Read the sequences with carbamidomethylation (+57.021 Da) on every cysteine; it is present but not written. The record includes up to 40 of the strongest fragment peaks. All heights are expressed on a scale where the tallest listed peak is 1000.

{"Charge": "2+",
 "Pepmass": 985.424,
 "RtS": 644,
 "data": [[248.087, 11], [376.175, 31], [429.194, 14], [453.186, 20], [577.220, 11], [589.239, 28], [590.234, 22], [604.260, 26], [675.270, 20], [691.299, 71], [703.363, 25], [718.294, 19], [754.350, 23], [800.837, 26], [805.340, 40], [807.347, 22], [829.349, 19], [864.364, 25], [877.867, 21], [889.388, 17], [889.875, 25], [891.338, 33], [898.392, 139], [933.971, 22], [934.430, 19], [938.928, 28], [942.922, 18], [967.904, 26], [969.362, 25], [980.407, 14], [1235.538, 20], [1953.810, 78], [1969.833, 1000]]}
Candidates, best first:
* SSPTTDFQDSVNSNNDNK [90%]
Modified residues: none
Theoretical neutral mass: 1968.8297 Da
Backbone bonds with an ion: 7 of 17
Organism: Saccharomyces cerevisiae
Observed mass: 1968.833 Da
Residues whose order the peaks leave open: P3-D6, F7-Q8, D9-V11, D16-K18
Peak identities:
- 376.175: y3
- 604.260: y5
- 691.299: y6
- 805.340: y7
- 898.392: y16^2+
- 589.239: b6
- 864.364: b8
- 889.388: y16-18^2+
- 889.875: y16-17^2+
- 718.294: b7-18

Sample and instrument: Taxonomy: Saccharomyces cerevisiae. Sample conditions: strain: BY4741; material: isolated vacuoles; genotype: vps35 deletion; time: stationary phase. enzyme=trypsin. Measurements were performed with timsTOF Pro as the instrument.